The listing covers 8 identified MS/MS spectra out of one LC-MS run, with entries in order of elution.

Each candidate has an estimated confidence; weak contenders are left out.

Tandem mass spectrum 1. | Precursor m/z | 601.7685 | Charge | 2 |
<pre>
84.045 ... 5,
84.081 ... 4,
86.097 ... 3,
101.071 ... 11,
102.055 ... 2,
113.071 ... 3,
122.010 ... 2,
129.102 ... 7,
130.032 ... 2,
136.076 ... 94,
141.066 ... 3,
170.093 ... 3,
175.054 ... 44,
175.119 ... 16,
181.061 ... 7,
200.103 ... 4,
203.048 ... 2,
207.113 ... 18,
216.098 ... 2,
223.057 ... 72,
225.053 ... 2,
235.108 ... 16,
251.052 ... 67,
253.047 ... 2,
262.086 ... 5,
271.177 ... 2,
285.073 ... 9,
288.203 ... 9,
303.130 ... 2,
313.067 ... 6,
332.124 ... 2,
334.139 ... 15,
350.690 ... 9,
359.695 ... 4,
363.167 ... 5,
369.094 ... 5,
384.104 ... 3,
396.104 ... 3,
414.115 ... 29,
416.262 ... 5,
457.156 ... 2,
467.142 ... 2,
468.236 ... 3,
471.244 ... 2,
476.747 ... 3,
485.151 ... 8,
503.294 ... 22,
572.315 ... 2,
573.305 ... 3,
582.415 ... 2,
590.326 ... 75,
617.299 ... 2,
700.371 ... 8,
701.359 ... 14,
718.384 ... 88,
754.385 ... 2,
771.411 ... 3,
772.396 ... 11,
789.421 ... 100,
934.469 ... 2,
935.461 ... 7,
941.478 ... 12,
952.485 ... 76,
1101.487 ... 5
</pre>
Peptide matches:
#1 TC[+45.9877]YAQSSQIR | probable
Annotation: 84.045 = imm(Q-NH3); 86.097 = imm(L/I); 101.071 = imm(Q); 136.076 = imm(Y); 175.119 = y1; 200.103 = int(AQ); 207.113 = int(YA-CO); 216.098 = int(QS); 223.057 = a2; 235.108 = int(YA); 251.052 = b2; 271.177 = y2-NH3; 285.073 = int(C[+45.9877]Y-CO); 288.203 = y2; 303.130 = int(QSS); 313.067 = int(C[+45.9877]Y); 350.690 = y6-H2O++; 359.695 = y6++; 363.167 = int(YAQ); 384.104 = int(C[+45.9877]YA); 396.104 = b3-H2O; 414.115 = b3; 416.262 = y3; 457.156 = a4; 467.142 = b4-H2O; 468.236 = y8-NH3++; 476.747 = y8++; 485.151 = b4; 503.294 = y4; 572.315 = y5-H2O; 590.326 = y5; 700.371 = y6-H2O; 701.359 = y6-NH3; 718.384 = y6; 771.411 = y7-H2O; 772.396 = y7-NH3; 789.421 = y7; 934.469 = y8-H2O; 935.461 = y8-NH3; 952.485 = y8; 1101.487 = y9

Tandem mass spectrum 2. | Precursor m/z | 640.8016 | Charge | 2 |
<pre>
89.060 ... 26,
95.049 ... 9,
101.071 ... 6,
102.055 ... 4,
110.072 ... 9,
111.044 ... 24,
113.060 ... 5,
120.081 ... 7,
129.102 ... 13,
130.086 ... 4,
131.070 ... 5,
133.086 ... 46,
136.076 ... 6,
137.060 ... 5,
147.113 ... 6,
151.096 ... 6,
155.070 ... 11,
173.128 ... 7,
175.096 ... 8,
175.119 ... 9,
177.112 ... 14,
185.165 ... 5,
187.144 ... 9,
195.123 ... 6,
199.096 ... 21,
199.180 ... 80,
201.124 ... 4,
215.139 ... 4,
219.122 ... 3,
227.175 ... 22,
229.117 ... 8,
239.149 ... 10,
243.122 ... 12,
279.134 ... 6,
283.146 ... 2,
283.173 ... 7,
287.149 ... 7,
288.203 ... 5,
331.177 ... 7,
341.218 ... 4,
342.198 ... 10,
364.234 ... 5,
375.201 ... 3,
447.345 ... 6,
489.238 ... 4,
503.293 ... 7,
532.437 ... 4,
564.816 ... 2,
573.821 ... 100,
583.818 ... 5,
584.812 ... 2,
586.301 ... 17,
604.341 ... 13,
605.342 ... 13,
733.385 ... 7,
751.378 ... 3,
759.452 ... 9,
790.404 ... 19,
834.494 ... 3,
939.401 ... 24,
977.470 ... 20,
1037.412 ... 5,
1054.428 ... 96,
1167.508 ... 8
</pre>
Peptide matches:
#1 IIDC[+45.9877]GETSQIR | probable
Annotation: 101.071 = imm(Q); 102.055 = imm(E); 175.119 = y1; 199.180 = a2; 227.175 = b2; 288.203 = y2; 342.198 = b3; 503.293 = y4; 604.341 = y5; 733.385 = y6; 790.404 = y7; 939.401 = y8; 1054.428 = y9; 1167.508 = y10

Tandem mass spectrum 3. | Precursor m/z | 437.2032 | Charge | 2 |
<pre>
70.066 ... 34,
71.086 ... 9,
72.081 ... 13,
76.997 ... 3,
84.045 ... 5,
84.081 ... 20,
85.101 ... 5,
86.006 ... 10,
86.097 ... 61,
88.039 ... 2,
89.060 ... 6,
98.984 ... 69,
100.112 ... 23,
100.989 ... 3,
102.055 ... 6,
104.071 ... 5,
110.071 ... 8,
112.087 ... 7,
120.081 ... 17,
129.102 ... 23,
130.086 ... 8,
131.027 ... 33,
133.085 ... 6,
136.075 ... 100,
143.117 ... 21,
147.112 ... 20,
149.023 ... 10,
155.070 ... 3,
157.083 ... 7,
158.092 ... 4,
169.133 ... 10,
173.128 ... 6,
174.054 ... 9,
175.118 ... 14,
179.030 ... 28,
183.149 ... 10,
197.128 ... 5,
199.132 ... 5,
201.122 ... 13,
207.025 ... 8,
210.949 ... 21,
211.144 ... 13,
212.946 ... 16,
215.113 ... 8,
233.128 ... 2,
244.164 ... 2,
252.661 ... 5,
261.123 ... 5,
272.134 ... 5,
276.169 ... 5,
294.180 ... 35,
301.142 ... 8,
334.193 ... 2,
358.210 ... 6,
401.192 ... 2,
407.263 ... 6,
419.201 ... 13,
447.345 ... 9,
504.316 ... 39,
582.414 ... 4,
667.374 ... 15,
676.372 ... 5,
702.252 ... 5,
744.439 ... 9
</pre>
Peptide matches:
#1 GC[+45.9877]YPIFK | probable
Source protein: Large ribosomal subunit protein uL22c (rpl22, P56795)
Annotation: 70.066 = imm(P); 84.081 = imm(K-NH3); 86.097 = imm(L/I); 120.081 = imm(F); 129.102 = y1-H2O; 130.086 = y1-NH3; 136.075 = imm(Y); 147.112 = y1; 179.030 = a2; 183.149 = int(PI-CO); 207.025 = b2; 211.144 = int(PI); 233.128 = int(YP-CO); 252.661 = y4++; 261.123 = int(YP); 276.169 = y2-H2O; 294.180 = y2; 334.193 = y5++; 358.210 = int(PIF); 407.263 = y3; 504.316 = y4; 667.374 = y5

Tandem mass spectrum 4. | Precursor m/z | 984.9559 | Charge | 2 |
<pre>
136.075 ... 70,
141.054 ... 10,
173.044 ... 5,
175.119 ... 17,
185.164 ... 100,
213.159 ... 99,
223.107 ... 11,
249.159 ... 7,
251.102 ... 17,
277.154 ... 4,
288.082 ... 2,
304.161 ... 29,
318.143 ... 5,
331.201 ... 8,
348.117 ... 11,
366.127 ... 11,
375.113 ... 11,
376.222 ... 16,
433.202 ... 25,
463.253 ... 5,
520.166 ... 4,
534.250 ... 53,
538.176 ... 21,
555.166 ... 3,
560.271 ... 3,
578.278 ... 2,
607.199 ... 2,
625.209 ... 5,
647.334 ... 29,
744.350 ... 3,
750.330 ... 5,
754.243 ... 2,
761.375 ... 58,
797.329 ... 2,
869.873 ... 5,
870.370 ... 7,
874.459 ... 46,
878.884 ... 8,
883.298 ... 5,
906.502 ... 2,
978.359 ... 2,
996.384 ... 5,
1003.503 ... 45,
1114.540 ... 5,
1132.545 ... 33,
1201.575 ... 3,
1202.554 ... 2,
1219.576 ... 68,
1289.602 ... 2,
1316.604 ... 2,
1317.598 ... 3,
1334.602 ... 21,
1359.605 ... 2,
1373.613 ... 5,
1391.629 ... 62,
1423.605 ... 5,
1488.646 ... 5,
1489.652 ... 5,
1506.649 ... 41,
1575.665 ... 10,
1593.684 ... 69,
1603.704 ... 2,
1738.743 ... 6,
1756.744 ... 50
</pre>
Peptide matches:
#1 VIYSDGDSEELNLTEER | confident
Formula: C82H129N21O35 | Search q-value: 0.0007
Annotation: 136.075 = imm(Y); 175.119 = y1; 185.164 = a2; 213.159 = b2; 223.107 = int(YS-CO); 249.159 = int(IY-CO); 251.102 = int(YS); 277.154 = int(IY); 288.082 = int(DGD); 304.161 = y2; 348.117 = int(YSD-H2O); 366.127 = int(YSD); 375.113 = int(SDGD); 376.222 = b3; 433.202 = y3; 463.253 = b4; 534.250 = y4; 560.271 = b5-H2O; 578.278 = b5; 647.334 = y5; 744.350 = y6-NH3; 750.330 = b7; 761.375 = y6; 869.873 = y15-H2O++; 870.370 = y15-NH3++; 874.459 = y7; 878.884 = y15++; 1003.503 = y8; 1114.540 = y9-H2O; 1132.545 = y9; 1201.575 = y10-H2O; 1202.554 = y10-NH3; 1219.576 = y10; 1316.604 = y11-H2O; 1317.598 = y11-H2O isotope; 1334.602 = y11; 1373.613 = y12-H2O; 1391.629 = y12; 1488.646 = y13-H2O; 1489.652 = y13-H2O isotope; 1506.649 = y13; 1575.665 = y14-H2O; 1593.684 = y14; 1738.743 = y15-H2O; 1756.744 = y15

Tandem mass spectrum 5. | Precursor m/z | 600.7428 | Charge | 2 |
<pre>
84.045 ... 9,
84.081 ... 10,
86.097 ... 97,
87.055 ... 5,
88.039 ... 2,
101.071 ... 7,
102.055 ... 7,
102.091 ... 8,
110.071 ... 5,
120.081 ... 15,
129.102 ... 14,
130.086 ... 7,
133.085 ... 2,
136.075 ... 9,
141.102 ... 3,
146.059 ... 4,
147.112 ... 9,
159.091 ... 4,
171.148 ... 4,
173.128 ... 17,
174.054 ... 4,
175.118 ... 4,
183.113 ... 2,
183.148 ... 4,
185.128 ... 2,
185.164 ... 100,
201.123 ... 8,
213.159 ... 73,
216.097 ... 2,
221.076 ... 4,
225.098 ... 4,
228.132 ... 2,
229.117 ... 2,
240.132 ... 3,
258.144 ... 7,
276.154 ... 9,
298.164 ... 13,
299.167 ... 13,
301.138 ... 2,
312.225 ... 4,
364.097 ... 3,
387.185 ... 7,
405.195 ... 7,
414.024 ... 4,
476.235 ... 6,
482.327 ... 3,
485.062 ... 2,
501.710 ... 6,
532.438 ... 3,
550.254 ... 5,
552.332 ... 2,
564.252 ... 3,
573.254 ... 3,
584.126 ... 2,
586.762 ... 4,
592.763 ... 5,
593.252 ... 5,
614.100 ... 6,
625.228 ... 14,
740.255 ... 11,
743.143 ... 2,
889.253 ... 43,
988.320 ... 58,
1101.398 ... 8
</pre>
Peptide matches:
#1 VLVC[+45.9877]DC[+45.9877]AEEK | probable
Annotation: 84.045 = imm(E-H2O); 84.081 = imm(K-NH3); 86.097 = imm(L/I); 88.039 = imm(D); 102.055 = imm(E); 129.102 = y1-H2O; 130.086 = y1-NH3; 147.112 = y1; 185.164 = a2; 213.159 = b2; 258.144 = y2-H2O; 276.154 = y2; 312.225 = b3; 364.097 = int(VC[+45.9877]D); 387.185 = y3-H2O; 405.195 = y3; 414.024 = int(C[+45.9877]DC[+45.9877]); 476.235 = y4; 485.062 = int(C[+45.9877]DC[+45.9877]A); 625.228 = y5; 740.255 = y6; 889.253 = y7; 988.320 = y8; 1101.398 = y9

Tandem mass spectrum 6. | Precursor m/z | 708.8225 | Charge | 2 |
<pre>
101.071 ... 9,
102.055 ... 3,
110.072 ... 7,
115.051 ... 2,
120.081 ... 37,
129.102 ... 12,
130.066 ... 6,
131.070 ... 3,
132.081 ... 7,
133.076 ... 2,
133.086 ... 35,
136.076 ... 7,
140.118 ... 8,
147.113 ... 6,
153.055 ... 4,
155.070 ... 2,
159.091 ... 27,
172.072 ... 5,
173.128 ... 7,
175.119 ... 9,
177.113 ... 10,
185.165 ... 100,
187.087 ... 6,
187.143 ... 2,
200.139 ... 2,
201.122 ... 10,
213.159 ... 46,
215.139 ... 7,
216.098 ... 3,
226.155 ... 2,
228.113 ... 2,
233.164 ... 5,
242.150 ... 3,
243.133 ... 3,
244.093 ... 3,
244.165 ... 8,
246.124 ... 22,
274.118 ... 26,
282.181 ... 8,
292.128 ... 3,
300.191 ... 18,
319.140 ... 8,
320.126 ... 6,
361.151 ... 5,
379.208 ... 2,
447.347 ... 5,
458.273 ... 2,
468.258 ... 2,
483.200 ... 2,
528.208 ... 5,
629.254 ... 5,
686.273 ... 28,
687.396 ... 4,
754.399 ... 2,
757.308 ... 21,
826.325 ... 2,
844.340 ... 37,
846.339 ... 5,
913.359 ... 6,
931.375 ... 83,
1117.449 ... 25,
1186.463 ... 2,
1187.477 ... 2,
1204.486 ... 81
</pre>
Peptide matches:
#1 VISWSSAGTC[+45.9877]GFR | probable
Source protein: Small ribosomal subunit protein uS11c (rps11, P56802)
Annotation: 120.081 = imm(F); 159.091 = imm(W); 173.128 = int(IS-CO); 175.119 = y1; 185.165 = a2; 201.122 = int(IS); 213.159 = b2; 216.098 = int(SAG); 246.124 = int(SW-CO); 274.118 = int(SW); 282.181 = b3-H2O; 300.191 = b3; 361.151 = int(SWS); 379.208 = y3; 468.258 = b4-H2O; 528.208 = y4; 629.254 = y5; 686.273 = y6; 757.308 = y7; 826.325 = y8-H2O; 844.340 = y8; 913.359 = y9-H2O; 931.375 = y9; 1117.449 = y10; 1204.486 = y11

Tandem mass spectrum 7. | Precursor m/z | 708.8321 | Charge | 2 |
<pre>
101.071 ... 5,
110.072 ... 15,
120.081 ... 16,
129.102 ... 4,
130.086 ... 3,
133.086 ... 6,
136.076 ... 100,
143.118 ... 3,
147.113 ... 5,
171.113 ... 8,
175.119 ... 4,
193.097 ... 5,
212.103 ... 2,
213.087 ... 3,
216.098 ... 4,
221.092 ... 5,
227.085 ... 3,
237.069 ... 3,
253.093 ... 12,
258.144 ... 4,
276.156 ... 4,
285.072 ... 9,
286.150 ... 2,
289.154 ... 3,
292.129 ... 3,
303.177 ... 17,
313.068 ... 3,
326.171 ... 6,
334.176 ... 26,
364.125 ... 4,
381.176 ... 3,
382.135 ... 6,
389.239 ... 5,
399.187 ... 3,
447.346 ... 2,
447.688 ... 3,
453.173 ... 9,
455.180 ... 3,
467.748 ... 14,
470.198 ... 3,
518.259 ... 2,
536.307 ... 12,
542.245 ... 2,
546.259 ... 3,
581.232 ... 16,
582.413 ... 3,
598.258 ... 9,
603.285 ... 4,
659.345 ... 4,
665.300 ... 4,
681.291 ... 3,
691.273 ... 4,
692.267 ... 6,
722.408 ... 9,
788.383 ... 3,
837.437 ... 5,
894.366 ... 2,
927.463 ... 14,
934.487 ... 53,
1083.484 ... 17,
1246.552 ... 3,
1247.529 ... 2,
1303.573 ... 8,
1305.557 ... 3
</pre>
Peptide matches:
#1 LGYC[+45.9877]PDSVFLEK | probable
Source protein: Sister-chromatid cohesion protein 3 (SCC3, O82265)
Annotation: 120.081 = imm(F); 129.102 = y1-H2O; 130.086 = y1-NH3; 136.076 = imm(Y); 143.118 = a2; 147.113 = y1; 171.113 = b2; 193.097 = int(GY-CO); 213.087 = int(PD); 221.092 = int(GY); 258.144 = y2-H2O; 276.156 = y2; 285.072 = int(YC[+45.9877]-CO); 313.068 = int(YC[+45.9877]); 334.176 = b3; 389.239 = y3; 399.187 = int(PDSV); 467.748 = y8++; 536.307 = y4; 542.245 = y9++; 546.259 = int(PDSVF); 722.408 = y6; 837.437 = y7; 934.487 = y8; 1083.484 = y9; 1246.552 = y10; 1303.573 = y11

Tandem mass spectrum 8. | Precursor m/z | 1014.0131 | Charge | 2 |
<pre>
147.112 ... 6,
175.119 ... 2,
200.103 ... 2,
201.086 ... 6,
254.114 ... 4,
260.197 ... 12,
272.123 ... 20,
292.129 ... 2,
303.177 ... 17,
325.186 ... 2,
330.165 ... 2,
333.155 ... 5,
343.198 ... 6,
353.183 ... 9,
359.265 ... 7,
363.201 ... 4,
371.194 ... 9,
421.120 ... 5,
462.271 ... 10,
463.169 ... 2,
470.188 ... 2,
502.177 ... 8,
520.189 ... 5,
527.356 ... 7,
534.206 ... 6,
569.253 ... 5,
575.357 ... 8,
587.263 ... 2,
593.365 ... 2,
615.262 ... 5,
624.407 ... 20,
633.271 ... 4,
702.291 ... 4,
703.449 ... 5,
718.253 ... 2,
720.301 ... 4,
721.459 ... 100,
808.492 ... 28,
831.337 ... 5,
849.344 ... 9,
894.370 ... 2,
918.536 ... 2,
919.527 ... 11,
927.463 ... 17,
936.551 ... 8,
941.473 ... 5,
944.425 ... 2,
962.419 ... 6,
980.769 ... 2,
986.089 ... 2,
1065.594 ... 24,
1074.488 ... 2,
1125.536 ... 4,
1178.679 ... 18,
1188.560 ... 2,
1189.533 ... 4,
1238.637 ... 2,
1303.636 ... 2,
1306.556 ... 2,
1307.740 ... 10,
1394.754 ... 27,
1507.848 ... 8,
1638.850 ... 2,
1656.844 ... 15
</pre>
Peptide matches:
#1 EAAVC[+45.9877]LSELEQSPPPAVLK | probable
Annotation: 147.112 = y1; 201.086 = b2; 254.114 = b3-H2O; 260.197 = y2; 272.123 = b3; 330.165 = int(LSE); 343.198 = a4; 353.183 = b4-H2O; 359.265 = y3; 363.201 = int(PPPA); 371.194 = b4; 462.271 = int(PPPAV); 502.177 = b5-H2O; 520.189 = b5; 527.356 = y5; 575.357 = int(PPPAVL); 615.262 = b6-H2O; 624.407 = y6; 633.271 = b6; 702.291 = b7-H2O; 720.301 = b7; 721.459 = y7; 808.492 = y8; 831.337 = b8-H2O; 849.344 = b8; 918.536 = y9-H2O; 919.527 = y9-NH3; 936.551 = y9; 944.425 = b9-H2O; 1065.594 = y10; 1178.679 = y11; 1306.556 = b12; 1394.754 = y13; 1507.848 = y14; 1656.844 = y15

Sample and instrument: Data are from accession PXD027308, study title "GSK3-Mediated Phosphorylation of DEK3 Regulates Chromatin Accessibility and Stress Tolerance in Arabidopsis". The sample is from Arabidopsis thaliana. Digested with trypsin. The measurements used Q Exactive as the mass spectrometer and HCD for fragmentation.